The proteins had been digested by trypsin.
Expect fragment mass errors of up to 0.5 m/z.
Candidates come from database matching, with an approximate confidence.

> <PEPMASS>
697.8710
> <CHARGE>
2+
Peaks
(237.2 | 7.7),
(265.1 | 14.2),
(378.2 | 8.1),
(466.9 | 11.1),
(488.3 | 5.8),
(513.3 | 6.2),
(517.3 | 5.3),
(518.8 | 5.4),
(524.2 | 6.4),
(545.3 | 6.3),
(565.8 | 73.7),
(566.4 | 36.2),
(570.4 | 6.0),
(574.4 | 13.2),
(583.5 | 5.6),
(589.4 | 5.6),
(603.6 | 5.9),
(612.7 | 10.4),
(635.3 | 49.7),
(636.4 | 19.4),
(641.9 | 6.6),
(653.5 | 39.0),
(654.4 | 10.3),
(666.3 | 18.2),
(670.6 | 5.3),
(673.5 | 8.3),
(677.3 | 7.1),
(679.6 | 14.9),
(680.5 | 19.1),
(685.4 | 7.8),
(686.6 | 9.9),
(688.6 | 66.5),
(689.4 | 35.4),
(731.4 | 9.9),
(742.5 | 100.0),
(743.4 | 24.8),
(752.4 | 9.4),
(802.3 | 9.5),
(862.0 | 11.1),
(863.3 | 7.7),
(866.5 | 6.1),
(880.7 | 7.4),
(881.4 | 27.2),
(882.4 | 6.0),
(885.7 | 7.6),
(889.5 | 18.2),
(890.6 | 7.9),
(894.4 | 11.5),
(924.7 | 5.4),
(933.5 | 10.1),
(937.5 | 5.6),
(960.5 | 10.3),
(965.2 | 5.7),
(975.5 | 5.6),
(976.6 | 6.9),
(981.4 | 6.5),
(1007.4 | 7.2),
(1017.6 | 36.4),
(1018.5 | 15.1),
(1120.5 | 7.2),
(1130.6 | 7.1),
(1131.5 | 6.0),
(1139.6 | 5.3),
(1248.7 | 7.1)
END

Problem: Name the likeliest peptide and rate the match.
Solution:
* TYIGAM(+15.99)PGSIIQK (99%)

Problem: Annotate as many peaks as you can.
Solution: 237.2 (a2+) | 265.1 (b2+) | 378.2 (b3+) | 488.3 (b5-H2O+) | 565.8 (y11++) | 570.4 (y5-H2O+) | 635.3 (b6-H2O+) | 636.4 (b6-H2O+ M+1) | 653.5 (b6+) | 654.4 (b6+ M+1) | 688.6 (precursor-H2O++) | 742.5 (y7+) | 743.4 (y7+ M+1) | 866.5 (a9+) | 889.5 (y8+) | 890.6 (y8+ M+1) | 894.4 (b9+) | 960.5 (y9+) | 1007.4 (b10+) | 1017.6 (y10+) | 1018.5 (y10+ M+1) | 1120.5 (b11+) | 1130.6 (y11+) | 1131.5 (y11+ M+1) | 1248.7 (b12+)

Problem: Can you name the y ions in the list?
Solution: y7, y8, y9, y10 and y11.